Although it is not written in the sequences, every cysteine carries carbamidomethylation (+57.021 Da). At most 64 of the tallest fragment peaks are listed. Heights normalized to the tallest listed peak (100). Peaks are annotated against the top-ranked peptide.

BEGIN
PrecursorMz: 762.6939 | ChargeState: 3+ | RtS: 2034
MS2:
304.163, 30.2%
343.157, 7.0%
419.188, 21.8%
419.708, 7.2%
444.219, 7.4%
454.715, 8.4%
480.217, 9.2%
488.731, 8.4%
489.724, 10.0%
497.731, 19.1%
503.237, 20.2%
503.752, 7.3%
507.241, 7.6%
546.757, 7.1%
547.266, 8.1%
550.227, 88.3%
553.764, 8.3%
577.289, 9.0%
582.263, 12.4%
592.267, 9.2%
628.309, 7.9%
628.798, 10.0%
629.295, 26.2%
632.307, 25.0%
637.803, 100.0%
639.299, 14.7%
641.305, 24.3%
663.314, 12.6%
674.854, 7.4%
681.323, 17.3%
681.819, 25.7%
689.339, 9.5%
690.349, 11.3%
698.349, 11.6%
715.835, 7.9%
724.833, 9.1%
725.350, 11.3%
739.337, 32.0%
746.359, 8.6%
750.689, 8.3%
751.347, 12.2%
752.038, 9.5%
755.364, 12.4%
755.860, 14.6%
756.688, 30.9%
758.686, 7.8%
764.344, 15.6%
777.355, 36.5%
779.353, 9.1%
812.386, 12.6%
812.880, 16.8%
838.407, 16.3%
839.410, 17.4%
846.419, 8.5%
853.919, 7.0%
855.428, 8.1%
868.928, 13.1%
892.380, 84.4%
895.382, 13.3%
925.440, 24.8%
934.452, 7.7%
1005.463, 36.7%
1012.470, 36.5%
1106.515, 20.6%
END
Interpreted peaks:
* 637.80 = y11^2
* 550.23 = y4
* 892.38 = y7
* 1005.46 = y8
* 777.36 = y6
* 1012.47 = b9
* 739.34 = b6
* 756.69 = p-H2O^3
* 304.16 = y2
* 629.30 = y11-NH3^2
* 681.82 = y12^2 13C
* 632.31 = b12-H2O^2
* 925.44 = b8
* 641.31 = b12^2
* 419.19 = y3
* 1106.52 = y9
* 503.24 = y8^2
* 497.73 = b9-H2O^2
* 839.41 = b7 13C
* 681.32 = y12^2
* 812.88 = b15^2 13C
* 838.41 = b7
* 755.86 = b14^2 13C
* 868.93 = b16^2
* 663.31 = y5
* 812.39 = b15^2
* 582.26 = b11-NH3^2
* 755.36 = b14^2
* 628.80 = y11-H2O^2
* 689.34 = b13-NH3^2
* 592.27 = b5
* 724.83 = y13^2
* 746.36 = b14-H2O^2
* 454.72 = b8-NH3^2
* 553.76 = y9^2
* 715.84 = y13-H2O^2
* 934.45 = b17^2
* 419.71 = b7^2
* 546.76 = b10-NH3^2
Putative peptide: AYKDNFVSSPATIDNIMN[+0.9840]ER - confident, 99%
Modified residues: deamidation on N18
Molecular formula: C98H152N26O35S
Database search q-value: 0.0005
Neutral mass: 2285.060 Da
Residues the ladder does not order: A1-N5, P10-A11, E19-R20

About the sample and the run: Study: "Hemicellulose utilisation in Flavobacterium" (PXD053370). Origin (species): Flavobacterium sp. F52. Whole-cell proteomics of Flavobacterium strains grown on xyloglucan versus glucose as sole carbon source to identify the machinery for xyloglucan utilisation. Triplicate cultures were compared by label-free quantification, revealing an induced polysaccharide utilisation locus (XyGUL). Sample details: strain: DSM2064 (UW101); material: whole cells; medium: minimal A medium with xyloglucan. Digestion: trypsin. Which instrument? Orbitrap Fusion.